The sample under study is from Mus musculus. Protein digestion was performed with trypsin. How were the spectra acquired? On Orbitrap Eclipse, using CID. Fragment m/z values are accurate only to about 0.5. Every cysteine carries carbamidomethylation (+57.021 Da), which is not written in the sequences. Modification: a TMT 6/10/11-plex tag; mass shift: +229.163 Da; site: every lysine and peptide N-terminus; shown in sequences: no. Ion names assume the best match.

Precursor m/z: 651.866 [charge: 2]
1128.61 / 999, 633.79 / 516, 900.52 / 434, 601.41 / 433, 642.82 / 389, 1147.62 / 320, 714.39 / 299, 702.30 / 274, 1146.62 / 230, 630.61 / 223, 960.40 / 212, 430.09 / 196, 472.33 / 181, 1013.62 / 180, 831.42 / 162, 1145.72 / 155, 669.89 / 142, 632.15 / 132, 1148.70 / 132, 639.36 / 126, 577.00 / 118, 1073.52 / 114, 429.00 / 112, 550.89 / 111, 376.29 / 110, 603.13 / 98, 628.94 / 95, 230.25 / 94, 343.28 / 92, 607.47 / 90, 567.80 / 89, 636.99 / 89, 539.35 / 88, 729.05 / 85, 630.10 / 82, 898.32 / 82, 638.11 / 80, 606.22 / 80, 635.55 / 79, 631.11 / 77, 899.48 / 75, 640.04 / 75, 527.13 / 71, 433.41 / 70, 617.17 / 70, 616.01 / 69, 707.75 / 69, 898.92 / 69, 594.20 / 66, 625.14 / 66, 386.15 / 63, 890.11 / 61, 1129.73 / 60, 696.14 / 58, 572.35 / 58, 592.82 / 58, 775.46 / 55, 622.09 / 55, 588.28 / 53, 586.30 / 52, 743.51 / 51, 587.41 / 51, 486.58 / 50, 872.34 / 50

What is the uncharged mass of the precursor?
Take the m/z, subtract 1.00728, multiply what remains by 2, and you get 1301.717 Da.

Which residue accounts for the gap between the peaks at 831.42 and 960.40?
Between the peaks lies a gap of 128.98, matching glutamate (E), for which the residue mass is 129.04.

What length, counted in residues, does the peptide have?
Peptide length = 8 residues.

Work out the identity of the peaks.
702.30	y5+
831.42	y6+ +E
960.40	y7+ +E
343.28	b1+ +L
472.33	b2+ +E
601.41	b3+ +E
714.39	b4+ +L
900.52	b5+ +W
1013.62	b6+ +L
1128.61	b7+ +D
386.15	y3-NH3+
572.35	y4-NH3+
642.82	precursor-H2O++
1129.73	b7+ 13C

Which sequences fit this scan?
{"LEELWLDR": "confident, 99%"}